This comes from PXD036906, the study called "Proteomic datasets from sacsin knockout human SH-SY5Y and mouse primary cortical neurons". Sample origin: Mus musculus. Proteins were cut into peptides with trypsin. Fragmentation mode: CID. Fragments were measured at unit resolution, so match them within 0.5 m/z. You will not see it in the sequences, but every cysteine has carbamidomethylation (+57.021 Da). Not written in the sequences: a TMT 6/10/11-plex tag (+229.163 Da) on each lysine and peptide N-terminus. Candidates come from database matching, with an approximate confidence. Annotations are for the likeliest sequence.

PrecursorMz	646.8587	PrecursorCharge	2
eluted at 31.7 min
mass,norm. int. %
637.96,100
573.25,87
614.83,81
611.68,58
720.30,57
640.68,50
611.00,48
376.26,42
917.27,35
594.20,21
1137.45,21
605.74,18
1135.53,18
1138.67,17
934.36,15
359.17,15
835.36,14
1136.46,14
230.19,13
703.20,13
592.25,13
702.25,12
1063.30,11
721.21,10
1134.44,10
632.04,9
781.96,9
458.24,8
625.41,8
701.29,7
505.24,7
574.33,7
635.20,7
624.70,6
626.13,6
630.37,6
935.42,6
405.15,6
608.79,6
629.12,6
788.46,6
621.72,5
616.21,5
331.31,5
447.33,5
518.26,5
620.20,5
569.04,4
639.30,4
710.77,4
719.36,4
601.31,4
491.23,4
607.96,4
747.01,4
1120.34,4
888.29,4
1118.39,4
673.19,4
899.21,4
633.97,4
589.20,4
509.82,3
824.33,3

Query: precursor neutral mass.
M = (m/z − 1.00728) × 2 = 1291.703 Da.

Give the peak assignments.
b1 359.17
y1 376.26
b2 458.24
y2 505.24
b3 573.25
y3 592.25
precursor-H2O²⁺ 637.96
b4 701.29
y4-H2O 702.25
y4 720.30
y4 isotope 721.21
b5 788.46
y5 835.36
b6 917.27
y6 934.36
y6 isotope 935.42

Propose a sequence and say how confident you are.
EVDQSEK
Match probability: 0.99

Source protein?
Activating transcription factor 7-interacting protein 1 (Atf7ip, Q7TT18), residues 429 to 435 (not unique: other genes encoding it, 1).